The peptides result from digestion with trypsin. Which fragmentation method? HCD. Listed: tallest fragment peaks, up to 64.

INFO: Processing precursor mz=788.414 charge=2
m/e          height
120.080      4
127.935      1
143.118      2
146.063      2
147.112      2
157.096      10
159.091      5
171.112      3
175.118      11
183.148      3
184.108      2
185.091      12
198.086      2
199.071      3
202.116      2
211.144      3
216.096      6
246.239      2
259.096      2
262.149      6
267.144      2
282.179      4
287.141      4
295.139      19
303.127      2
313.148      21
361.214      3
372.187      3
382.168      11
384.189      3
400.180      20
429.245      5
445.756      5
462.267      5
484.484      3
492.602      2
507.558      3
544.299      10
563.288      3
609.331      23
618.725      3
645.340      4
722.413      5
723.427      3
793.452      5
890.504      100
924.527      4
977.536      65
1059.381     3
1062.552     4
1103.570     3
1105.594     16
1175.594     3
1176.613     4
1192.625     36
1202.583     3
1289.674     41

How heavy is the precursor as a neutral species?
(m/z − 1.00728) × 2 = 1574.813 Da.

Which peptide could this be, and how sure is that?
(+42.01)-MLPSQSPAIFTVSR
Certainty: 99%

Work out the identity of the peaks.
175.118 (y1) | 262.149 (y2) | 361.214 (y3) | 462.267 (y4) | 609.331 (y5) | 722.413 (y6) | 793.452 (y7) | 890.504 (y8) | 445.756 (y8++) | 977.536 (y9) | 1105.594 (y10) | 1192.625 (y11) | 1289.674 (y12) | 645.340 (y12++) | 287.141 (b2) | 384.189 (b3) | 544.299 (y10-H2O++) | 1175.594 (y11-NH3) | 146.063 (a1) | 157.096 (PS-CO internal) | 183.148 (LP-CO internal) | 185.091 (PS internal) | 198.086 (SQ-H2O internal) | 211.144 (LP internal) | 216.096 (SQ internal) | 282.179 (PAI internal) | 295.139 (PSQ-H2O internal) | 303.127 (SQS internal) | 313.148 (PSQ internal) | 400.180 (PSQS internal) | 429.245 (PAIF internal) | 120.080 (immonium F)

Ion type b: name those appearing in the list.
b2 and b3.

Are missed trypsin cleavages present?
Zero missed sites.

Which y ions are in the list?
y1, y2, y3, y4, y5, y6, y7, y8, y9, y10, y11 and y12.